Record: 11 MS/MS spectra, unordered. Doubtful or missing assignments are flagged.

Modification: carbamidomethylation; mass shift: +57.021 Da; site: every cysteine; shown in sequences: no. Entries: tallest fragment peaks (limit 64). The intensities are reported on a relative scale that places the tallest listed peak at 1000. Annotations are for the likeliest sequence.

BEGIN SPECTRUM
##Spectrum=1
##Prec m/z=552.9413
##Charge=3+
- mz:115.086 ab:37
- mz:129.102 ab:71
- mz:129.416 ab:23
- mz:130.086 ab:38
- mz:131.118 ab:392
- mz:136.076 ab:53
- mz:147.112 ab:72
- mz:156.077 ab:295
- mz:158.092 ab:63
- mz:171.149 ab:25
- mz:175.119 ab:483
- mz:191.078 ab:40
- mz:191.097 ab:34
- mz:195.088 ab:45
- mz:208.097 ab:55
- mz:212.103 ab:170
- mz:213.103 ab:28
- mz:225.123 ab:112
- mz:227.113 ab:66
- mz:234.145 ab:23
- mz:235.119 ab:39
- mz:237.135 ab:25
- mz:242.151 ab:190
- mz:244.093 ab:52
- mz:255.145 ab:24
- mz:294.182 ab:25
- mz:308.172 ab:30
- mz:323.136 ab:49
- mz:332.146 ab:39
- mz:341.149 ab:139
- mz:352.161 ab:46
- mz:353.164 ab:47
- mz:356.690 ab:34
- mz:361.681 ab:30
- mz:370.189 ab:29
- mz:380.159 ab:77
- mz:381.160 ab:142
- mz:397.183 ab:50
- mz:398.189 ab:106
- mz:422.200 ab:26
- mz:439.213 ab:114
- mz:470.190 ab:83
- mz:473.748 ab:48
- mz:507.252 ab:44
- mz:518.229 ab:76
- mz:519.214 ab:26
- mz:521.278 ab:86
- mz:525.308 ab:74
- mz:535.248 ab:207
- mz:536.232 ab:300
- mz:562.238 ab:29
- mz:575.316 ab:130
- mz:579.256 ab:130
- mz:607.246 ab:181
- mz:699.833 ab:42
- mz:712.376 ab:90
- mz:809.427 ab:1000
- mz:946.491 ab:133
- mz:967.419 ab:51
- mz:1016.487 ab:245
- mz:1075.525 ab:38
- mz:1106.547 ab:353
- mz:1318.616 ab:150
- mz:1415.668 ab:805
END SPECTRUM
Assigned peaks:
| m/z | ion |
|---|---|
| 158.092 | y1-NH3 |
| 175.119 | y1 |
| 195.088 | HG internal |
| 212.103 | PN internal |
| 225.123 | b2-NH3 |
| 235.119 | HP internal |
| 242.151 | b2 |
| 244.093 | NE internal |
| 308.172 | HGL internal |
| 356.690 | y6++ |
| 470.190 | PNEE internal |
| 473.748 | y8++ |
| 575.316 | y5 |
| 607.246 | PNEEH internal |
| 712.376 | y6 |
| 809.427 | y7 |
| 946.491 | y8 |
| 1075.525 | y9 |
| 1318.616 | y11 |
| 1415.668 | y12 |
Candidate sequences: {"LQPNEEHPHGLTER": "99%"}

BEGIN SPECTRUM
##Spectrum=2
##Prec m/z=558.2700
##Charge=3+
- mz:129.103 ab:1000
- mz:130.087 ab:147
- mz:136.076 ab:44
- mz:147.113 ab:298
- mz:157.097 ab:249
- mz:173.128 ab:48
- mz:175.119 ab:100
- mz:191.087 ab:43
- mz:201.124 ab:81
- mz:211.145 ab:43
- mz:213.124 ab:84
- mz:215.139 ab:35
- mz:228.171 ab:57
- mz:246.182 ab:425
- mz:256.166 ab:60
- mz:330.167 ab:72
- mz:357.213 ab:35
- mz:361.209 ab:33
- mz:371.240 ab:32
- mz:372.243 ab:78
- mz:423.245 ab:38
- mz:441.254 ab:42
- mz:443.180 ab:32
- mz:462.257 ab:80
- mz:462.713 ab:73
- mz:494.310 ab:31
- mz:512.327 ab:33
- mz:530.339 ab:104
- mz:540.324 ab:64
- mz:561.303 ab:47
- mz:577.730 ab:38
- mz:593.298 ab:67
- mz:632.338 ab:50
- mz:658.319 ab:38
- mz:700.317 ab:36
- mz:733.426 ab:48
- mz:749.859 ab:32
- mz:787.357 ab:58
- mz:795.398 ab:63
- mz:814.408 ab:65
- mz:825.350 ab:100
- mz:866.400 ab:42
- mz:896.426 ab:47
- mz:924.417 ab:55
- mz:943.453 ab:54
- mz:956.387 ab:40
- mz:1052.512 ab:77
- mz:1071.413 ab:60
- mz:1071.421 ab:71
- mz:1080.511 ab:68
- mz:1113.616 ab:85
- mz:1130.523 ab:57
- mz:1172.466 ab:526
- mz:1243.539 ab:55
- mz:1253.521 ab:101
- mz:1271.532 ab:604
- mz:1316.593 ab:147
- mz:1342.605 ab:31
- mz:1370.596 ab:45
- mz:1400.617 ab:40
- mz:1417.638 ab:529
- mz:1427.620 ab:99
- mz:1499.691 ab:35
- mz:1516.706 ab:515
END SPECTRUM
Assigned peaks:
| m/z | ion |
|---|---|
| 129.103 | a2 |
| 130.087 | y1-NH3 |
| 147.113 | y1 |
| 157.097 | b2 |
| 173.128 | VT-CO internal |
| 201.124 | VT internal |
| 228.171 | a3 |
| 246.182 | y2 |
| 256.166 | b3 |
| 357.213 | b4 |
| 361.209 | y3 |
| 462.257 | y4 |
| 593.298 | y5 |
| 700.317 | y12-H2O++ |
| 749.859 | y13-H2O++ |
| 814.408 | b8 |
| 943.453 | b9 |
| 1052.512 | a10 |
| 1080.511 | b10 |
| 1130.523 | y9 |
| 1316.593 | y11 |
| 1400.617 | y12-NH3 |
| 1417.638 | y12 |
| 1427.620 | b13 |
| 1499.691 | y13-NH3 |
| 1516.706 | y13 |
Candidate sequences: {"GVVTADRDEHMTDVK": "99%"}

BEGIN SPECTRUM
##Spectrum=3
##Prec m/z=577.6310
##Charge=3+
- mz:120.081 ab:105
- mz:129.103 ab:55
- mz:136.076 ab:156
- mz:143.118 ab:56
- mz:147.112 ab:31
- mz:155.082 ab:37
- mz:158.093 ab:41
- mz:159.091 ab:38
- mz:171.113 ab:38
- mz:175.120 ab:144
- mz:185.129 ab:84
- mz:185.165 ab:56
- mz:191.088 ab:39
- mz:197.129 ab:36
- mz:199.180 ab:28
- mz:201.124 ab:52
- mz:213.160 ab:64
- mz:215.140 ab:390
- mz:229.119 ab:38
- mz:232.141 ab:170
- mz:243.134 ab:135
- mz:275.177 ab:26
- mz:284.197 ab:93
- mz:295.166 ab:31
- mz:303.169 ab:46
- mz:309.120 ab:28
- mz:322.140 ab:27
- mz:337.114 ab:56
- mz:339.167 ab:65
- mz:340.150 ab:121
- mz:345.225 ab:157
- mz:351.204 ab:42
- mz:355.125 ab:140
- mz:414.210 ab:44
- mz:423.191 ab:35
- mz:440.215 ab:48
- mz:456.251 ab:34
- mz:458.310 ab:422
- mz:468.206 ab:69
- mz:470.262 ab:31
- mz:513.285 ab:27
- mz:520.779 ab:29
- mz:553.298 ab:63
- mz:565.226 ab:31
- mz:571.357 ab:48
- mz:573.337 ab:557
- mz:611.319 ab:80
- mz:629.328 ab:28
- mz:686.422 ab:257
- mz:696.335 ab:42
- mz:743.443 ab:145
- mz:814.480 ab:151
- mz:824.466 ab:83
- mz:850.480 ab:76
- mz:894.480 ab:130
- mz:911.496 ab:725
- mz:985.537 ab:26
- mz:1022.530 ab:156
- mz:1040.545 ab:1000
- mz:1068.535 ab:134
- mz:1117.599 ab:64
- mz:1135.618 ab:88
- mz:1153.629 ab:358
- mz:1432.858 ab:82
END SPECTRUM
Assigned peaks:
| m/z | ion |
|---|---|
| 120.081 | imm. F |
| 129.103 | y1-H2O |
| 136.076 | imm. Y |
| 147.112 | y1 |
| 351.204 | y3 |
| 414.210 | b3 |
| 513.285 | b4 |
| 611.319 | y5 |
Candidate sequences: {"LYHVITTYEPYFGK": "90%"}

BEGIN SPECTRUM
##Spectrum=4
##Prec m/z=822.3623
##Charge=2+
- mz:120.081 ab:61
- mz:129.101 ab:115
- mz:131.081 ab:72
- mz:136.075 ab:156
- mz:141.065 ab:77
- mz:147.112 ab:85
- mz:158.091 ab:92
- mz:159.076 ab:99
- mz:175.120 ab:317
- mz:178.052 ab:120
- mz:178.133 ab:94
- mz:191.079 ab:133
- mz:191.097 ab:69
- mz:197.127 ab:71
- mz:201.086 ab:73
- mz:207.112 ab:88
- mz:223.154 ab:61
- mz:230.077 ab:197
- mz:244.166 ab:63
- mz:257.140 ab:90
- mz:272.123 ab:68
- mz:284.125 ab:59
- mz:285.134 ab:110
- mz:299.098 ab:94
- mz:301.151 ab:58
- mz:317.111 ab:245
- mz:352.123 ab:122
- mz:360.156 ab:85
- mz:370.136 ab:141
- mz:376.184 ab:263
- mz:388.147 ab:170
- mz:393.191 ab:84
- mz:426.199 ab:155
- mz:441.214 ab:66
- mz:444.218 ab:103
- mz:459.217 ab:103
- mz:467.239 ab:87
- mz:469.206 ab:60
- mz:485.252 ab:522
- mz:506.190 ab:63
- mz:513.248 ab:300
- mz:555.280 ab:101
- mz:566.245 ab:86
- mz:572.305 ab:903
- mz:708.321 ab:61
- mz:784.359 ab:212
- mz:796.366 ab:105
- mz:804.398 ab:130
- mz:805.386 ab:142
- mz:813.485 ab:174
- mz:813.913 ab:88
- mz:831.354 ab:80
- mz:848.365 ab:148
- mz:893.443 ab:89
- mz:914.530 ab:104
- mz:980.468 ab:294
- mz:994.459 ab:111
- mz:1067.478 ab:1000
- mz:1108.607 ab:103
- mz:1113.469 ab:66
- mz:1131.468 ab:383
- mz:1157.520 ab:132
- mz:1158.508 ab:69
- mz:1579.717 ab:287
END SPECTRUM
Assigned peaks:
| m/z | ion |
|---|---|
| 120.081 | imm. F |
| 158.091 | y1-NH3 |
| 175.120 | y1 |
| 376.184 | b3 |
| 393.191 | y3 |
| 485.252 | a4 |
| 513.248 | b4 |
| 566.245 | y11++ |
| 784.359 | y8-CH4SO |
| 796.366 | b7 |
| 848.365 | y8 |
| 1067.478 | y11-CH4SO |
| 1113.469 | y11-H2O |
| 1131.468 | y11 |
Candidate sequences: {"LDFHPGEPGADDAM(ox)R": "90%"}

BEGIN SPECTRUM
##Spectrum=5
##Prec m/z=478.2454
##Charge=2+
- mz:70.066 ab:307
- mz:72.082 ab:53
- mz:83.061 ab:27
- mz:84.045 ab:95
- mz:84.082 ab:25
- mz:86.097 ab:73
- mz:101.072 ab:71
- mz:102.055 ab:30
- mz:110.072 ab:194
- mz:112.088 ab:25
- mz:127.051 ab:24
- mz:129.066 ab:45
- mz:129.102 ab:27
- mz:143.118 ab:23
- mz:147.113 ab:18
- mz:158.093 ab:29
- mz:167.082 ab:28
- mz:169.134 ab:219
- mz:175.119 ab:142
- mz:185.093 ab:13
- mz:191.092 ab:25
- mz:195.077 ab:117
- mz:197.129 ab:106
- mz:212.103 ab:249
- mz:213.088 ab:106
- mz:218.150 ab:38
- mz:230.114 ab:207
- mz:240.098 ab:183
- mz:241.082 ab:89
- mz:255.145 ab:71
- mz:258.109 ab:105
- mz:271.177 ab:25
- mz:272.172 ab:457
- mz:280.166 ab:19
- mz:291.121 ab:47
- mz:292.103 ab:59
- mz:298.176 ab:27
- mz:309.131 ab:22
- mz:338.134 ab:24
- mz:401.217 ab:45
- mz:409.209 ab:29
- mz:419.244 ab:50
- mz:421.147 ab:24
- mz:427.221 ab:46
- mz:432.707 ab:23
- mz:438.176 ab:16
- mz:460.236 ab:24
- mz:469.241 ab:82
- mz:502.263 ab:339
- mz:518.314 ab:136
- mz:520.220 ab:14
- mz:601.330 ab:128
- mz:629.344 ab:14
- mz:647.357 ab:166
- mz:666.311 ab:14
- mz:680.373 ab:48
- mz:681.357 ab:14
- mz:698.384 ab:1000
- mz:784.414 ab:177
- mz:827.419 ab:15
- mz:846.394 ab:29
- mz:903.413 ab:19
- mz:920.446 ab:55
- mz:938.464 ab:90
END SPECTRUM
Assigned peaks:
| m/z | ion |
|---|---|
| 70.066 | imm. P |
| 72.082 | imm. V |
| 84.045 | imm. E-H2O |
| 101.072 | a1 |
| 102.055 | imm. E |
| 112.088 | imm. R-NH3 |
| 158.093 | y1-NH3 |
| 169.134 | PV-CO internal |
| 175.119 | y1 |
| 197.129 | PV internal |
| 230.114 | a2 |
| 240.098 | b2-H2O |
| 241.082 | b2-NH3 |
| 255.145 | y2-NH3 |
| 258.109 | b2 |
| 272.172 | y2 |
| 280.166 | PVT-H2O internal |
| 298.176 | PVT internal |
| 338.134 | b3-NH3 |
| 401.217 | y3 |
| 427.221 | EPVT internal |
| 469.241 | prec-H2O++ |
| 502.263 | y4 |
| 601.330 | y5 |
| 666.311 | b6-H2O |
| 680.373 | y6-H2O |
| 681.357 | y6-NH3 |
| 698.384 | y6 |
| 827.419 | y7 |
Candidate sequences: {"QEPVTEPR": "99%"}

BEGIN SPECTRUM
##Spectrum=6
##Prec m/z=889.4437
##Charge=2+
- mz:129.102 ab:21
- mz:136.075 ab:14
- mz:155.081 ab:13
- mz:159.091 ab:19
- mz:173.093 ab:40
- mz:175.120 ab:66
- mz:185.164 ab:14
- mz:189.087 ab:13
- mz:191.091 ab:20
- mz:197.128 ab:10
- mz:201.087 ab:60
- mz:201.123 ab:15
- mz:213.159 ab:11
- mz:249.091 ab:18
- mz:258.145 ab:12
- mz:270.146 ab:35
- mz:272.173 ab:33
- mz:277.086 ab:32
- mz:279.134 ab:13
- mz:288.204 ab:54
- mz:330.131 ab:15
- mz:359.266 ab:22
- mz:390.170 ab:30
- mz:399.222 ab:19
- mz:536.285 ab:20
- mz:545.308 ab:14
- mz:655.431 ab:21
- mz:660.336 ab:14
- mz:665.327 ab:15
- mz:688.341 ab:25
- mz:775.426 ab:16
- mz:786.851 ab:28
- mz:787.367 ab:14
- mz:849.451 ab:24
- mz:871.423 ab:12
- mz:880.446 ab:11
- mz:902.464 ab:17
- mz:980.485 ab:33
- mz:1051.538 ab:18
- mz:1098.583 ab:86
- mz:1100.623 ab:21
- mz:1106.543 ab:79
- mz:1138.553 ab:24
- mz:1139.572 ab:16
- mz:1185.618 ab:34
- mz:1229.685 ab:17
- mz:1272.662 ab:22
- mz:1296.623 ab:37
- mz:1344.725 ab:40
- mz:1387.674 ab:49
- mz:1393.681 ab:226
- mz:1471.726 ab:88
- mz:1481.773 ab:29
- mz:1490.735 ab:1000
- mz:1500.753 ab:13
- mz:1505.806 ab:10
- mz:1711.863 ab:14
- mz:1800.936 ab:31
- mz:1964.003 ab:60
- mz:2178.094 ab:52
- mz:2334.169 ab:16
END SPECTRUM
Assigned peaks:
| m/z | ion |
|---|---|
| 136.075 | imm. Y |
| 155.081 | PG internal |
| 173.093 | AE-CO internal |
| 175.120 | y1 |
| 189.087 | b2 |
| 197.128 | VP internal |
| 201.087 | AE internal |
| 201.123 | TV internal |
| 270.146 | b3-H2O |
| 272.173 | y2 |
| 536.285 | y4 |
| 665.327 | y5 |
| 688.341 | y13-H2O++ |
| 849.451 | y7 |
| 880.446 | prec-H2O++ |
| 980.485 | y8 |
| 1051.538 | y9 |
| 1138.553 | y10 |
| 1296.623 | y12 |
| 1393.681 | y13 |
| 1490.735 | y14 |
Candidate sequences: {"STVPPGTSAMLAETYPR": "99%"}

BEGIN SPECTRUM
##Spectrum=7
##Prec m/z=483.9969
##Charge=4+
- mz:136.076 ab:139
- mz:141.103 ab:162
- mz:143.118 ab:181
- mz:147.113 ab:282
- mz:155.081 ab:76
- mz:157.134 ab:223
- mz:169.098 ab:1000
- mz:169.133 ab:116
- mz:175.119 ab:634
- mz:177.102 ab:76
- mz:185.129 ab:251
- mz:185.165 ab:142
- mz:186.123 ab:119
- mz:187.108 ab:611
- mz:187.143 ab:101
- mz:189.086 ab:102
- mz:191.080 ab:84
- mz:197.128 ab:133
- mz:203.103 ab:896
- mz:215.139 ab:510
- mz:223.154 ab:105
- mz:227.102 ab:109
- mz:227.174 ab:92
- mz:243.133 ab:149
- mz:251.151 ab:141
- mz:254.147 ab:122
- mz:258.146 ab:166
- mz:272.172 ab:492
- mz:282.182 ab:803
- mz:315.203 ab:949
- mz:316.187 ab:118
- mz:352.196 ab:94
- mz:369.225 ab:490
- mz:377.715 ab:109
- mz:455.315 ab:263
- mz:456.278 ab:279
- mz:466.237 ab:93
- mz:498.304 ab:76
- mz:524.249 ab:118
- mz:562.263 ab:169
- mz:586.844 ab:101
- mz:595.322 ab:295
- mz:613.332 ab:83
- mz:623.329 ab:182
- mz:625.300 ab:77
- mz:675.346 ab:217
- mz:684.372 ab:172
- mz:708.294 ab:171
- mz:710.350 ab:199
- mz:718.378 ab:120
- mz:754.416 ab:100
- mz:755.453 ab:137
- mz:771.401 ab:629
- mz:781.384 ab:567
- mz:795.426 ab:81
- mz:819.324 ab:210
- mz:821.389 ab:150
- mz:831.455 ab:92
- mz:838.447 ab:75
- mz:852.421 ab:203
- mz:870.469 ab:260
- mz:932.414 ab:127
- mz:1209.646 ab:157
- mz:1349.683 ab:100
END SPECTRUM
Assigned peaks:
| m/z | ion |
|---|---|
| 147.113 | y1 |
| 215.139 | a2 |
| 243.133 | b2 |
| 498.304 | y4 |
| 595.322 | y5-H2O |
| 613.332 | y5 |
| 625.300 | b11++ |
| 684.372 | y6 |
| 771.401 | y7 |
| 821.389 | b7 |
| 870.469 | y8 |
| 932.414 | b8-H2O |
| 1209.646 | y11 |
Candidate sequences: {"IESEQHPEIVSADHLTK": "99%"}

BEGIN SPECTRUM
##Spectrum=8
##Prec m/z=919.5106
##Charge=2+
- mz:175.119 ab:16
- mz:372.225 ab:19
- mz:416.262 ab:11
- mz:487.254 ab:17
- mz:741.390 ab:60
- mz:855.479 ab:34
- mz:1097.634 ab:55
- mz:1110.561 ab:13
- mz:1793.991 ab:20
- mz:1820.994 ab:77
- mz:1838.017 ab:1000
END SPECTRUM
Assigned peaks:
| m/z | ion |
|---|---|
| 175.119 | y1 |
| 416.262 | y4 |
| 741.390 | b7 |
| 1097.634 | y11 |
| 1838.017 | prec |
Candidate sequences: {"RGEVLADIGLTPAEIAGR": "60%"}

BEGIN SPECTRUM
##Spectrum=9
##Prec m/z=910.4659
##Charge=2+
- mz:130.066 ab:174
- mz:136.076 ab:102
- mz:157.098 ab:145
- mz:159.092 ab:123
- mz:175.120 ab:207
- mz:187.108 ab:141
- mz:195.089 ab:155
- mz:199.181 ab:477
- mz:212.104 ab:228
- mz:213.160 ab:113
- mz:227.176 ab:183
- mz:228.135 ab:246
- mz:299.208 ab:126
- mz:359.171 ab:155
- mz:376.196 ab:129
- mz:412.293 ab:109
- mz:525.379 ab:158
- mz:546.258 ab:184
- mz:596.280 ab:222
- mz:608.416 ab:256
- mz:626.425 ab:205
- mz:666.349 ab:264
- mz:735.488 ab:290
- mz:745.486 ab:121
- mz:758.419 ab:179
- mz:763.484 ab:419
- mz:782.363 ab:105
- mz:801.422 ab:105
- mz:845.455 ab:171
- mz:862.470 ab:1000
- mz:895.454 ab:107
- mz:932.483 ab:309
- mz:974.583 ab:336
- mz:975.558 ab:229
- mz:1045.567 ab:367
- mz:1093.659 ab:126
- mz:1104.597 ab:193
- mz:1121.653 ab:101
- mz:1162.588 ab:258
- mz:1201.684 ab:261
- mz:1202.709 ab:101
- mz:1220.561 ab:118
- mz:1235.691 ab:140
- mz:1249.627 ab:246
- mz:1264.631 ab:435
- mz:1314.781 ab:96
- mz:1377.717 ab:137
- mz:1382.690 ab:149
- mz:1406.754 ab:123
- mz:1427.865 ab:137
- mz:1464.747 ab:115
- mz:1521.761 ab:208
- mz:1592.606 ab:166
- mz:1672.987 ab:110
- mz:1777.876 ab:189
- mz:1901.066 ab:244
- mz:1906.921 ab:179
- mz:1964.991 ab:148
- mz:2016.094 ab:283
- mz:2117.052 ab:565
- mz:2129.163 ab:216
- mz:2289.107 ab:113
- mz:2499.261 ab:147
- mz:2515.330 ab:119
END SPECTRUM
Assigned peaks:
| m/z | ion |
|---|---|
| 157.098 | b2 |
| 228.135 | b3 |
| 299.208 | y3-H2O |
| 546.258 | PVSFD internal |
| 666.349 | y6 |
| 862.470 | y8 |
| 975.558 | y9 |
| 1104.597 | y10 |
| 1264.631 | y11 |
| 1377.717 | y12 |
| 1464.747 | y13 |
| 1521.761 | y14 |
Candidate sequences: {"VGAAGSLCELPVSFDVAK": "99%"}

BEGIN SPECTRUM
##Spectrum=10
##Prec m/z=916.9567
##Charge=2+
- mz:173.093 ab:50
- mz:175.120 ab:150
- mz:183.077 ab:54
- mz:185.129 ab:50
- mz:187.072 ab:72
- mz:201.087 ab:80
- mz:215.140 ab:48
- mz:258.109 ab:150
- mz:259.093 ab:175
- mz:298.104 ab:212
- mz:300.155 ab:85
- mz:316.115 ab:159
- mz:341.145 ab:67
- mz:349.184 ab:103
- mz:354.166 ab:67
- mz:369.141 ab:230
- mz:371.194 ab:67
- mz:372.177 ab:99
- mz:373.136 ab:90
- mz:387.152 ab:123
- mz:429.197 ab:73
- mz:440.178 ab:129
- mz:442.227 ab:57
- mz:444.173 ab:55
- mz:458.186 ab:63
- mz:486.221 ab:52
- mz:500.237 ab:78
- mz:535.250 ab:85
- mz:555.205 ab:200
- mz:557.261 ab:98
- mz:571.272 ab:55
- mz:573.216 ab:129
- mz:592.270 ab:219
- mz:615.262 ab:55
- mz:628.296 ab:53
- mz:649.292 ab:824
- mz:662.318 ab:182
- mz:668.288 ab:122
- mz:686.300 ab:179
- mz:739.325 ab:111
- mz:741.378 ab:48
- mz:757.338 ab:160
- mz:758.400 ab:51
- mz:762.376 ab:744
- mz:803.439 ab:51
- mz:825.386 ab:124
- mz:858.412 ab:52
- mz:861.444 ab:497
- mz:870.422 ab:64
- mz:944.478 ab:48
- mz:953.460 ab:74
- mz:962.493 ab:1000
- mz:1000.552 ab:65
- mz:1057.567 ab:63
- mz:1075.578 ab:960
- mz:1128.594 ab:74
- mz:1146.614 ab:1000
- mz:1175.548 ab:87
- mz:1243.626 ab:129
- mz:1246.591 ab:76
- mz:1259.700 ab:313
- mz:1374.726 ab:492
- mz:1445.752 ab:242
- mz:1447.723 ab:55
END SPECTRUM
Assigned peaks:
| m/z | ion |
|---|---|
| 173.093 | a2 |
| 175.120 | y1 |
| 183.077 | b2-H2O |
| 185.129 | LA internal |
| 187.072 | AD internal |
| 201.087 | b2 |
| 215.140 | LT internal |
| 258.109 | ADA internal |
| 298.104 | b3-H2O |
| 300.155 | ADL internal |
| 316.115 | b3 |
| 349.184 | y3 |
| 369.141 | b4-H2O |
| 371.194 | AADL internal |
| 373.136 | DAAD internal |
| 387.152 | b4 |
| 440.178 | b5-H2O |
| 458.186 | b5 |
| 535.250 | y5 |
| 555.205 | b6-H2O |
| 573.216 | b6 |
| 592.270 | y6 |
| 649.292 | y7 |
| 668.288 | b7-H2O |
| 686.300 | b7 |
| 739.325 | b8-H2O |
| 757.338 | b8 |
| 762.376 | y8 |
| 861.444 | y9 |
| 870.422 | b9 |
| 944.478 | y10-H2O |
| 953.460 | b10-H2O |
| 962.493 | y10 |
| 1057.567 | y11-H2O |
| 1075.578 | y11 |
| 1128.594 | y12-H2O |
| 1146.614 | y12 |
| 1259.700 | y13 |
| 1374.726 | y14 |
| 1445.752 | y15 |
Candidate sequences: {"EADAADLALTVLGGGESSR as its M+1 isotope": "90%"}

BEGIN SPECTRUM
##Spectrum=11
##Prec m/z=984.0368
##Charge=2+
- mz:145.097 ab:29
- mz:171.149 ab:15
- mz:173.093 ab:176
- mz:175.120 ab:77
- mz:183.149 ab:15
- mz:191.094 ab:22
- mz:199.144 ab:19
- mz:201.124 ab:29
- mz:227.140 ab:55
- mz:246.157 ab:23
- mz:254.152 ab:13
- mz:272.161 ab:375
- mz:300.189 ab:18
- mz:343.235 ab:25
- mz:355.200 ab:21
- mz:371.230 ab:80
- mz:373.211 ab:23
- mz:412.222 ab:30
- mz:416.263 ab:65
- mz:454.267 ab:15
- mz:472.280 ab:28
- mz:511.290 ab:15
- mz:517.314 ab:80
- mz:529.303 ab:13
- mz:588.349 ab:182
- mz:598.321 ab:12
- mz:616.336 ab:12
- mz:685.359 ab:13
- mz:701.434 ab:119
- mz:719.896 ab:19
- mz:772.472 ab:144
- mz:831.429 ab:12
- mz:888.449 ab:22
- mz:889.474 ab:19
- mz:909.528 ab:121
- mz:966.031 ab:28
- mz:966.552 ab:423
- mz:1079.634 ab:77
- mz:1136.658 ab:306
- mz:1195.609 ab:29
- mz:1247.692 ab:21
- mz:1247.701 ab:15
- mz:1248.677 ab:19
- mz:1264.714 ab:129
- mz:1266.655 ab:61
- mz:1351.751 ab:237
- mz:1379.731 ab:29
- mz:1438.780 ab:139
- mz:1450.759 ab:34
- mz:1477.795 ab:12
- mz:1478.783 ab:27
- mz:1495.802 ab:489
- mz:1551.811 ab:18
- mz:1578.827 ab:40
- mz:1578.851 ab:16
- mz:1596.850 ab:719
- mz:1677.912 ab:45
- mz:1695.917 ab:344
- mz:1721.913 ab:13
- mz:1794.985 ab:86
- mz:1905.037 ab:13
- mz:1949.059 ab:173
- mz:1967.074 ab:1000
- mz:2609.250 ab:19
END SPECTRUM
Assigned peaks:
| m/z | ion |
|---|---|
| 145.097 | a2 |
| 171.149 | VV-CO internal |
| 173.093 | b2 |
| 175.120 | y1 |
| 199.144 | VV internal |
| 201.124 | VT internal |
| 246.157 | y2 |
| 254.152 | b3-H2O |
| 272.161 | b3 |
| 343.235 | a4 |
| 371.230 | b4 |
| 416.263 | y4 |
| 454.267 | b5-H2O |
| 472.280 | b5 |
| 511.290 | b6-H2O |
| 517.314 | y5 |
| 529.303 | b6 |
| 588.349 | y6 |
| 598.321 | b7-H2O |
| 616.336 | b7 |
| 685.359 | b8-H2O |
| 701.434 | y7 |
| 719.896 | y15++ |
| 772.472 | y8 |
| 831.429 | b9 |
| 888.449 | b10 |
| 889.474 | y19-NH3++ |
| 909.528 | y9 |
| 966.552 | y10 |
| 1079.634 | y11 |
| 1136.658 | y12 |
| 1195.609 | b13 |
| 1247.692 | y13-NH3 |
| 1264.714 | y13 |
| 1266.655 | b14 |
| 1351.751 | y14 |
| 1379.731 | b15 |
| 1438.780 | y15 |
| 1450.759 | b16 |
| 1477.795 | y16-H2O |
| 1478.783 | y16-NH3 |
| 1495.802 | y16 |
| 1551.811 | b17 |
| 1578.827 | y17-H2O |
| 1596.850 | y17 |
| 1677.912 | y18-H2O |
| 1695.917 | y18 |
| 1721.913 | b19 |
| 1794.985 | y19 |
| 1967.074 | prec |
Candidate sequences: {"TAVVTGSSQGIGHAIATGLAR": "99%"}

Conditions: Organism of origin: Streptomyces rimosus subsp. rimosus. Proteins were cut into peptides with trypsin. Measured on Q Exactive HF. The peak lists were processed by MaxQuant, which moves fragments of known charge to their 1+ m/z.